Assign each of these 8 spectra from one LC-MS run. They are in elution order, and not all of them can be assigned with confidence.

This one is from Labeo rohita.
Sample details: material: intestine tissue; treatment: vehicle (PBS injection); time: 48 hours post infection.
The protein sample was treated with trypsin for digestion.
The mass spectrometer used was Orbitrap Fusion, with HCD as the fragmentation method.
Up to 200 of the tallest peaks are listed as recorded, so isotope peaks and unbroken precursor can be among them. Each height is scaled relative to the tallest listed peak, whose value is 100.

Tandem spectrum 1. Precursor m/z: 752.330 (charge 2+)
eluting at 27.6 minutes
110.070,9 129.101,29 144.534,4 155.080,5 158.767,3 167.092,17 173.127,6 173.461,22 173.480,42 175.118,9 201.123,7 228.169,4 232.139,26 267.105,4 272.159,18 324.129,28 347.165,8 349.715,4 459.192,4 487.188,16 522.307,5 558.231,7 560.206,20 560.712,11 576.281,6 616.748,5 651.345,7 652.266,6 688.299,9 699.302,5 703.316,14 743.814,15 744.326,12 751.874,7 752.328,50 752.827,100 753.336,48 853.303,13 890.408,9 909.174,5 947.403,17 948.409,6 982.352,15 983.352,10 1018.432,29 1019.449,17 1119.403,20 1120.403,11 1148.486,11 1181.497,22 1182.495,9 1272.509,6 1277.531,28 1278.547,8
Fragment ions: 752.328 precursor(2+), 232.139 y2, 1119.403 y10, 560.206 y10(2+), 272.159 b3, 743.814 precursor-NH3(2+), 982.352 y9, 853.303 y8, 1120.403 y10 13C, 560.712 y10(2+) 13C, 983.352 y9 13C, 175.118 y1, 110.070 H immonium, 347.165 y3, 651.345 b6, 201.123 b2, 652.266 y12(2+), 173.127 a2, 1272.509 b12, 616.748 y11(2+)
Peptide: SLAIHESGC[Carbamidomethyl]SDN[Deamidated]GR
Confidence: 99%
Matched intensity: 33%; From protein: Fibronectin (ROHU_018088, A0A498NCX8); Protein positions: 27-40; Neutral mass: 1502.645 Da

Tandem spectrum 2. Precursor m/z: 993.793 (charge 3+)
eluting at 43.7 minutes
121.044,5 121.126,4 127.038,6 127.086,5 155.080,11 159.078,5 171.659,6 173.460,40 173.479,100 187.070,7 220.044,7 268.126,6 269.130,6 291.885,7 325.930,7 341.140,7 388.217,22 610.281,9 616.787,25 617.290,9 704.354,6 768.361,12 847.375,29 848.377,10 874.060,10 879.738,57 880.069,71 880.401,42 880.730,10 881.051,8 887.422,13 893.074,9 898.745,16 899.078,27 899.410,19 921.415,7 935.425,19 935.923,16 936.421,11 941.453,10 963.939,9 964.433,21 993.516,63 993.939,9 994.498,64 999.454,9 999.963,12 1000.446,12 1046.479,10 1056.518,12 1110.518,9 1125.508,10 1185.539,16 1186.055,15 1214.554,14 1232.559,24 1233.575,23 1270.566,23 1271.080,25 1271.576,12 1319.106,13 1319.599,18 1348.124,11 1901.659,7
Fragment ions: 847.375 y9, 899.078 y30(3+) 13C, 1270.566 y28(2+), 388.217 y4, 935.425 y20(2+), 899.410 y30(3+) 13C2, 1319.599 y29(2+) 13C, 898.745 y30(3+), 935.923 y20(2+) 13C, 1185.539 y26(2+), 1319.106 y29(2+), 999.963 y22(2+) 13C, 936.421 y20(2+) 13C2, 848.377 y9 13C, 999.454 y22(2+), 1110.518 b13, 963.939 y21(2+), 610.281 b7, 187.070 b2, 268.126 b3-H2O, 159.078 a2
Peptide: GEVGPP[Oxidation]GPAGFAGP[Oxidation]P[Oxidation]GANGQP[Oxidation]GAKGETGDSGPK
Confidence: 30%
Competing matches: GEVGPP[Oxidation]GPAGFAGPP[Oxidation]GANGQP[Oxidation]GAKGETGDSGP[Oxidation]K 10%
Neutral mass: 2978.357 Da

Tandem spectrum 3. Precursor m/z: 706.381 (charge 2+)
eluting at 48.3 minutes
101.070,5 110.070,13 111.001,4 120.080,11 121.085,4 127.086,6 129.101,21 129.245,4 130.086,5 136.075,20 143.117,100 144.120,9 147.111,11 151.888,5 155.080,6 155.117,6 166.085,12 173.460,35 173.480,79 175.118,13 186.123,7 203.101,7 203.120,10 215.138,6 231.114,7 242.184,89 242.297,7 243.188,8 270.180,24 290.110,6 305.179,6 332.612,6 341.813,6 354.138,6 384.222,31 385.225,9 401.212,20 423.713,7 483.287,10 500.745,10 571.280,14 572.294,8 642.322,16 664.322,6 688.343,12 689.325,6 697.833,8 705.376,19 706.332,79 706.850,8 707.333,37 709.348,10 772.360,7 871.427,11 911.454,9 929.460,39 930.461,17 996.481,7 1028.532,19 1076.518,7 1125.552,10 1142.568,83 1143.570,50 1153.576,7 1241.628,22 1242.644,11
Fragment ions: 143.117 a1, 242.184 a2, 1142.568 y11, 1143.570 y11 13C, 929.460 y9, 384.222 b3, 270.180 b2, 1241.628 y12, 129.101 y1-H2O, 1028.532 y10, 930.461 y9 13C, 642.322 y6, 571.280 y5, 110.070 H immonium, 147.111 y1, 1125.552 y11-NH3, 483.287 b4, 911.454 y9-H2O, 385.225 b3 13C, 144.120 a1 13C, 243.188 a2 13C, 186.123 y2-H2O, 305.179 y3, 130.086 y1-NH3
Peptide: [Carbamidomethyl]-IVNVSSLAHETGK
Confidence: 75%
Neutral mass: 1410.747 Da

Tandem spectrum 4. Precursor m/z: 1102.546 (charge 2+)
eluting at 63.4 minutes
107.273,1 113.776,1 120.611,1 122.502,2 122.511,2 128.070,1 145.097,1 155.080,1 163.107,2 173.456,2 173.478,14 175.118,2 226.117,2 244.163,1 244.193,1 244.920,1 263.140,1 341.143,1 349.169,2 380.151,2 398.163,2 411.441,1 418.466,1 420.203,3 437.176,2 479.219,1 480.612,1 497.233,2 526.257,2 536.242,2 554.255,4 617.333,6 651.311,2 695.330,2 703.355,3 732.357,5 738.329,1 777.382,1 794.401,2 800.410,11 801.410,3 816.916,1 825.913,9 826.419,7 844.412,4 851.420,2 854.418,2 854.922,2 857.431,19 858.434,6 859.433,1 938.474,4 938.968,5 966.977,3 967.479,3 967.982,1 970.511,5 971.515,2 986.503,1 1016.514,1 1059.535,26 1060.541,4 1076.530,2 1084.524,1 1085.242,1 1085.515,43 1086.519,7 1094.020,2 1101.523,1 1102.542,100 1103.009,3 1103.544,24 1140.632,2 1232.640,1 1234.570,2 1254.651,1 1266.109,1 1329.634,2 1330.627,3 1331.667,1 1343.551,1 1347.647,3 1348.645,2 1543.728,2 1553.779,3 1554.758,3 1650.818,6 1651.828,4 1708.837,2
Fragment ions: -
Peptide: no reliable match
Neutral mass: 2203.077 Da

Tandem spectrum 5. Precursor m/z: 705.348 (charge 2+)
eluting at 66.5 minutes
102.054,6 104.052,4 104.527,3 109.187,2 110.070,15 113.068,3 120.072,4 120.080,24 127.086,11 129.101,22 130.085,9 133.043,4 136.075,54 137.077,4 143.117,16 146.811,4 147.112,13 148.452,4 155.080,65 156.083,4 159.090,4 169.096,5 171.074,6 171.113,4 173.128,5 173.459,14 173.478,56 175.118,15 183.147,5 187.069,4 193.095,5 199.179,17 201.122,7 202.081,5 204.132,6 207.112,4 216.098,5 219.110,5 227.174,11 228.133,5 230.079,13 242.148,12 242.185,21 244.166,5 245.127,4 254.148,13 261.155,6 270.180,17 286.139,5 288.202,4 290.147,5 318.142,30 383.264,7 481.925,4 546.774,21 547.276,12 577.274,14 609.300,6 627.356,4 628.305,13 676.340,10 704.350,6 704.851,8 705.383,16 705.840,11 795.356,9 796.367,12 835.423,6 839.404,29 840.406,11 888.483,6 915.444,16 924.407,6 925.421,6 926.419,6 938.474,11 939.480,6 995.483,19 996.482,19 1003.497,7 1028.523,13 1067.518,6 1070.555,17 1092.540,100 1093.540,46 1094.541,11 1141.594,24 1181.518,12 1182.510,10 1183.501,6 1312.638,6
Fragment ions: 1092.540 y9, 155.080 b2, 136.075 Y immonium, 1093.540 y9 13C, 318.142 b3, 839.404 y6, 546.774 y9(2+), 996.482 y8 13C, 995.483 y8, 175.118 y1, 577.274 y4, 628.305 y10(2+), 254.148 PGV internal, 547.276 y9(2+) 13C, 840.406 y6 13C, 1094.541 y9 13C2, 938.474 y7, 127.086 a2, 676.340 y5, 1312.638 y11, 102.054 E immonium, 939.480 y7 13C, 290.147 a3, 137.077 Y immonium 13C, 133.043 C(cam) immonium, 156.083 b2 13C
Peptide: PGYPGVYVELC[Carbamidomethyl]R
Confidence: 99%
Matched intensity: 47%; Neutral mass: 1408.681 Da

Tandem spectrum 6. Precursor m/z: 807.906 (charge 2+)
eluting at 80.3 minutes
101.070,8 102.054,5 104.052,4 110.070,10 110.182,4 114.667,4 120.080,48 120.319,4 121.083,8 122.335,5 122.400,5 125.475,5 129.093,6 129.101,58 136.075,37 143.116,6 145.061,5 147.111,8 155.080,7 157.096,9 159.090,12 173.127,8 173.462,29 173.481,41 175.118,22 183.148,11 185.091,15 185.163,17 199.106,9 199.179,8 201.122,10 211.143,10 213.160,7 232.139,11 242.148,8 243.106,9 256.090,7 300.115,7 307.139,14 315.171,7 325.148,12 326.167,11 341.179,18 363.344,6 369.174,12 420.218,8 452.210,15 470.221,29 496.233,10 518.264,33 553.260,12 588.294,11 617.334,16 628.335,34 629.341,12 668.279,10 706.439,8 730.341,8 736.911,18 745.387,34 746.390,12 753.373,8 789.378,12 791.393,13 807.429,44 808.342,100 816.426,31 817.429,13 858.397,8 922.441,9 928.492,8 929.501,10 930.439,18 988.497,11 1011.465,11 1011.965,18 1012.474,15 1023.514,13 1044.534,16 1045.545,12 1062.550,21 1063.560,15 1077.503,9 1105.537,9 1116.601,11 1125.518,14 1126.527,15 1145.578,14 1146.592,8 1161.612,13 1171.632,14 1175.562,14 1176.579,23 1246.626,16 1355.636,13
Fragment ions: 745.387 y8, 518.264 y6, 816.426 y9, 470.221 b5, 175.118 y1, 341.179 a4, 1044.534 y11, 1246.626 y13, 617.334 y7, 452.210 b5-H2O, 1145.578 y12, 817.429 y9 13C, 1045.545 y11 13C, 746.390 y8 13C, 553.260 b6-H2O, 369.174 b4, 232.139 y2, 929.501 y10, 668.279 b7-H2O, 101.070 Q immonium, 256.090 b3
Peptide: TN[Ammonia-loss]GLTTDLAQVGSAAGR
Confidence: 70%
Neutral mass: 1613.797 Da

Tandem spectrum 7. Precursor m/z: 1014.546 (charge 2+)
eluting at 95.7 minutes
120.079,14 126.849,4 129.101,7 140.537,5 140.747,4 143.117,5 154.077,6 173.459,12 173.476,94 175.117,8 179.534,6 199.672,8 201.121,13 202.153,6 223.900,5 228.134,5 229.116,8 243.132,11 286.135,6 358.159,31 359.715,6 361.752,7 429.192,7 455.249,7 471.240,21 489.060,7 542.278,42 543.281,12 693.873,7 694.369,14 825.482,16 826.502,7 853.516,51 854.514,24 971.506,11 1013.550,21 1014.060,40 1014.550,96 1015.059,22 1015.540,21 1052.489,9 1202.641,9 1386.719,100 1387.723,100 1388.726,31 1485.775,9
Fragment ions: 1387.723 y12 13C, 1386.719 y12, 853.516 y7, 542.278 b5, 1388.726 y12 13C2, 358.159 b3, 854.514 y7 13C, 471.240 b4, 694.369 y12(2+) 13C, 201.121 a2, 543.281 b5 13C, 243.132 LE internal, 229.116 b2, 175.117 y1, 693.873 y12(2+)
Peptide: DLELAVPGTYDPNQLIIR via the M+1 peak
Confidence: 90%
Matched intensity: 50%; Neutral mass: 2027.077 Da (M+1 peak)

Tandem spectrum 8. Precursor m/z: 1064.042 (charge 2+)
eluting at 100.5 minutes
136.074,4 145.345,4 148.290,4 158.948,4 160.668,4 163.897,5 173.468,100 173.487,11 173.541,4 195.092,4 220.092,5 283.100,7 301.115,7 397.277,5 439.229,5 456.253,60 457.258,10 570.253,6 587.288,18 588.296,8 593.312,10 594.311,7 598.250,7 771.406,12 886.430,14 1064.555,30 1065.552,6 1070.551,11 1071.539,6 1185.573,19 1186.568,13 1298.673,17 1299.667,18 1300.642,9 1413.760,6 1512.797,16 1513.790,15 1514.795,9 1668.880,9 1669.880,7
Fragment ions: 456.253 y4, 1185.573 y11, 1299.667 y12 13C, 587.288 y5, 1298.673 y12, 1512.797 y14, 1513.790 y14 13C, 886.430 y8, 1186.568 y11 13C, 771.406 y7, 1070.551 y10, 593.312 y11(2+), 457.258 y4 13C, 1514.795 y14 13C2, 1668.880 y16, 588.296 y5 13C, 301.115 b3, 1669.880 y16 13C, 283.100 b3-H2O, 598.250 b7-NH3, 570.253 y5-NH3, 439.229 y4-NH3
Peptide: EGNASGVTLLDALDAIMPPSR
Confidence: 99%
Matched intensity: 58%; From protein: Elongation factor 1-alpha (ROHU_020751, A0A498N372); Protein positions: 220-240; Neutral mass: 2126.069 Da